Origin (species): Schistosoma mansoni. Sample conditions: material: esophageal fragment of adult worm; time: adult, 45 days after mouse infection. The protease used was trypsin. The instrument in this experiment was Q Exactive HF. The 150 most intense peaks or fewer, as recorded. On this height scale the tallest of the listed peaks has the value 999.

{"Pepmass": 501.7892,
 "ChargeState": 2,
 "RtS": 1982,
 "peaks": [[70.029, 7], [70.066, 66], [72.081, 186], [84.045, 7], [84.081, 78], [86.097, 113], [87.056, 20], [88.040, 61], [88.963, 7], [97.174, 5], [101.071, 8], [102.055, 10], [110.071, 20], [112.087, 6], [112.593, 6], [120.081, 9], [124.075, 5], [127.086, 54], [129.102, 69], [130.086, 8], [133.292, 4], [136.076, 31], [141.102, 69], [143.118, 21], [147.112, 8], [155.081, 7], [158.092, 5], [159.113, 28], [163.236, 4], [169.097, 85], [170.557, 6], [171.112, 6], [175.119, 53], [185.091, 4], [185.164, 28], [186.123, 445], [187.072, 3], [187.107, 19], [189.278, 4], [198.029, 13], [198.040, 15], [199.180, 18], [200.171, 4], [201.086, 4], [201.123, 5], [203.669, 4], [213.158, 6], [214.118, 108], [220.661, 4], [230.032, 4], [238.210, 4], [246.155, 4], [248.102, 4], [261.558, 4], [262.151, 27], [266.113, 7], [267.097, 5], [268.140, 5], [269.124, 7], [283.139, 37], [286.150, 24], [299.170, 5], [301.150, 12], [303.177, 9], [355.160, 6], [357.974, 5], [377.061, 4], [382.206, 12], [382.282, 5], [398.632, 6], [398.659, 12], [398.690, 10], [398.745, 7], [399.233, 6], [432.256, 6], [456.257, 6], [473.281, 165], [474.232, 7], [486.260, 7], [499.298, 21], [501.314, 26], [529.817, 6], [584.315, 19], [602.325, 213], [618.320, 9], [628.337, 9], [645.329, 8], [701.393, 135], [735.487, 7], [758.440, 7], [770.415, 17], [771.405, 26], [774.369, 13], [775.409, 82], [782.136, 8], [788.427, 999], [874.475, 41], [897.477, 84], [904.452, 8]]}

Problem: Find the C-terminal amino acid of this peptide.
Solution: Arginine, i.e. R.

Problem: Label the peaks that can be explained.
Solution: y1 = 175.119, y4 = 499.298, y5 = 628.337, y6 = 775.409, y7 = 874.475, y1-NH3 = 158.092, imm P = 70.066, imm V = 72.081, imm E-H2O = 84.045, imm K-NH3 = 84.081, imm L/I = 86.097, imm N = 87.056, imm E = 102.055, imm R-NH3 = 112.087, imm F = 120.081

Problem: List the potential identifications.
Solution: {"KVFEINPR": 0.98}
Likely co-fragmented peptide: NVSVEGLQR, 2+, precursor 501.27. Ions: b2 = 214.118, b3 = 301.150, y2 = 303.177, y4 = 473.281, y5 = 602.325, y6 = 701.393, y7 = 788.427